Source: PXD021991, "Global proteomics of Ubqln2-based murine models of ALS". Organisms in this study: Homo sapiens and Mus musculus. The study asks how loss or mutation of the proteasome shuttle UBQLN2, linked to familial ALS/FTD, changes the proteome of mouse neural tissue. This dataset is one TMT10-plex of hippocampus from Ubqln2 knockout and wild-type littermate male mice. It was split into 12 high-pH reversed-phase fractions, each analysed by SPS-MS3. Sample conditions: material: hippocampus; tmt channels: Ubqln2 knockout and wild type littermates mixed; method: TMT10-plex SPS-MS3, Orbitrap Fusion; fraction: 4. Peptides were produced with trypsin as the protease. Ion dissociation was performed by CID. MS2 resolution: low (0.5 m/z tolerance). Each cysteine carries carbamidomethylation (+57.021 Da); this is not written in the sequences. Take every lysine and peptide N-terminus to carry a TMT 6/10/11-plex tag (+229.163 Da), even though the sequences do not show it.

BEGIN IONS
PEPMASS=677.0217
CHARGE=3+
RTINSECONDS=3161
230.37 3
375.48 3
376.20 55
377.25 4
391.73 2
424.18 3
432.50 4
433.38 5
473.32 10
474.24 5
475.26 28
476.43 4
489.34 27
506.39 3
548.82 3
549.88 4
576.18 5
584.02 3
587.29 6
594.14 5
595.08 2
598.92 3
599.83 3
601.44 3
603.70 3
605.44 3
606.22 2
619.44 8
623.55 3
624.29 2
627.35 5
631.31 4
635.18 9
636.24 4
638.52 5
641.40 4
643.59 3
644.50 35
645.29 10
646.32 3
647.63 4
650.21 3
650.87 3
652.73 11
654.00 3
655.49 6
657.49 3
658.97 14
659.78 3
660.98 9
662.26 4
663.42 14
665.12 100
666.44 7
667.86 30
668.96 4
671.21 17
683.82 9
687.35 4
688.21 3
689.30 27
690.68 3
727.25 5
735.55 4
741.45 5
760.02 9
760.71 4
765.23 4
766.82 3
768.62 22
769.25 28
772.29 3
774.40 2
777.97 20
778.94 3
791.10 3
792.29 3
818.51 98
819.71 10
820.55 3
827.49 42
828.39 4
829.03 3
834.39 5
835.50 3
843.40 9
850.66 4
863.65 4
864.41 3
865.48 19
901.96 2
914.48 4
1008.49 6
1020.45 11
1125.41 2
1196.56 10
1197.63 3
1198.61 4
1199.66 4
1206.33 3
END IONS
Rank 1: SENEPGPPEAESTVK
Confidence: high, 99%
Modifications: only the fixed ones | Formula: C81[13C]8H143N19[15N]2O32 | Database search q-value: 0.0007 | Source protein: Pseudouridylate synthase 7 homolog (Pus7, Q91VU7) | Residues: 52-66 | Order not fixed by the main ion series: S1-E4, P5-G6, P7-A10, S12-T13
Peaks accounted for:
* 376.20 = y1
* 377.25 = y1 isotope
* 475.26 = y2
* 476.43 = y2 isotope
* 619.44 = b10++
* 663.42 = y4
* 683.82 = b11++
* 689.30 = b4
* 774.40 = y5-H2O
* 777.97 = b13++
* 818.51 = b14-H2O++
* 827.49 = b14++
* 843.40 = b6
* 1020.45 = b8-NH3